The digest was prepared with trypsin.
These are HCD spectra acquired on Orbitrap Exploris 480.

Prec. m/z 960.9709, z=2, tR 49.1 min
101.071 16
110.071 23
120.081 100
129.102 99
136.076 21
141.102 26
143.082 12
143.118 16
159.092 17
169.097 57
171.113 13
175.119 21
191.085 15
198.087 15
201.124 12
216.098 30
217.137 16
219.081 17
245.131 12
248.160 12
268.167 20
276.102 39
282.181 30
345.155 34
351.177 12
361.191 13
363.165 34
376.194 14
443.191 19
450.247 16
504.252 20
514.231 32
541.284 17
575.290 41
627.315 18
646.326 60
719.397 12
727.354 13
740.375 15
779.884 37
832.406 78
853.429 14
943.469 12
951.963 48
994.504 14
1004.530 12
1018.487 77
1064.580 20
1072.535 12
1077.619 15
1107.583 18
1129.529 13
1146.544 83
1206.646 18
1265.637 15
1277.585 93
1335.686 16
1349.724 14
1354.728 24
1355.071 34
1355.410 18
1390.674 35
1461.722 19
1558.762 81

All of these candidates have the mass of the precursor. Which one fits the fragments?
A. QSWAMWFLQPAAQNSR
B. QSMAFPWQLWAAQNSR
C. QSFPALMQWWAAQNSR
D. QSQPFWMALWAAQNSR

C
Matched b and y ion counts: 7 for A, 8 for B, 14 for C and 8 for D.

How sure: fairly confident
Assigned peaks:
101.071  a1+
120.081  F immonium
141.102  int PA-CO
143.082  int AA
159.092  W immonium
169.097  int PA
175.119  y1+
198.087  b2-H2O+
216.098  b2+
217.137  int LM-CO
245.131  int LM
282.181  int PAL
345.155  b3-H2O+
363.165  b3+
376.194  y3+
443.191  b4-NH3+
504.252  y4+
514.231  b5-NH3+
541.284  int PALMQ
575.290  y5+
627.315  b6-NH3+
646.326  y6+
779.884  y13++
832.406  y7+
951.963  precursor-H2O++
1018.487  y8+
1146.544  y9+
1277.585  y10+
1390.674  y11+
1558.762  y13+
Likely co-fragmented peptide: MKTLLEVLQAGTDYLAR, 2+, precursor 961.54. Ions: b3+ 361.191, y10+ 1107.583, y11+ 1206.646, y12+ 1335.686